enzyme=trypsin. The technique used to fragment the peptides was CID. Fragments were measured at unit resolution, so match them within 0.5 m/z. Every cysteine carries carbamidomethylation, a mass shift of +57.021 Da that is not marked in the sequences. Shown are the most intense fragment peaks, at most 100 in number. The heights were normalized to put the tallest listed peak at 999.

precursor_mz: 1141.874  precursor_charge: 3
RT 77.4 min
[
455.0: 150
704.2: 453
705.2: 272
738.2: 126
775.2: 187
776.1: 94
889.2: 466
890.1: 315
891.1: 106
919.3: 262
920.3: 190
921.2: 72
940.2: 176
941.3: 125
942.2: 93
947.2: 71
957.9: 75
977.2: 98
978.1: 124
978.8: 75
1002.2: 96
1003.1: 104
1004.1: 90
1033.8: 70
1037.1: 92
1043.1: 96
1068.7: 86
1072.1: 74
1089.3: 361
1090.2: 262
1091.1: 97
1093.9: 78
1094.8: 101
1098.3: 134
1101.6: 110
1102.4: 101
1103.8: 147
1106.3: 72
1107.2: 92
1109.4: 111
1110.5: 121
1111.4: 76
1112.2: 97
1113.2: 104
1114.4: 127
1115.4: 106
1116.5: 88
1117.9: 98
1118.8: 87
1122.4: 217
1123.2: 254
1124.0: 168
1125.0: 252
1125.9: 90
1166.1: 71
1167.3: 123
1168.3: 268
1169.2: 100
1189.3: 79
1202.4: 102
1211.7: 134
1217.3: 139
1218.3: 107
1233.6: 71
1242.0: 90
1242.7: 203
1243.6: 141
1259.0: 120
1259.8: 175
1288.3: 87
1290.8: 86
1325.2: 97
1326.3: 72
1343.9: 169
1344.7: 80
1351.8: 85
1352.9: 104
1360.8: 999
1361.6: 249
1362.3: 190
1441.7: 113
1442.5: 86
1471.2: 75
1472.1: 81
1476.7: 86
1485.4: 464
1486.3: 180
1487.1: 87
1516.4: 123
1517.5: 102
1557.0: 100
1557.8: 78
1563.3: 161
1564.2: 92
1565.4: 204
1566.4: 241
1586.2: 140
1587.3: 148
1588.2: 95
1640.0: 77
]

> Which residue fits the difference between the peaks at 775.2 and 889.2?
Delta = 114.0; match: asparagine (N) (residue mass 114.0).

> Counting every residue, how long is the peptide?
It contains 33 residues.

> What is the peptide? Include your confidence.
NAIGVSPVSDPEGTFDPCYEAGASLNAPDVVFK
Conf.: 0.99

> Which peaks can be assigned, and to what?
y6 (704.2); y7 (775.2); y8 (889.2); y10 (1089.3); y12 (1217.3); y13 (1288.3); y17++ (919.3); y18++ (977.2); y25++ (1343.9); y27++ (1441.7); y28++ (1485.4); y30++ (1563.3); b5 (455.0); b8 (738.2); b10 (940.2); b21++ (1103.8); b27++ (1360.8); b21-H2O++ (1094.8); b25-H2O++ (1259.0); y6 M+1 (705.2); y7 M+1 (776.1); y8 M+1 (890.1); b10 M+1 (941.3); y10 M+1 (1090.2); y12 M+1 (1218.3)

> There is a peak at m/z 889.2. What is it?
The ion observed at m/z 889.2 is y8. It represents the last 8 residues (NAPDVVFK), charge 1+.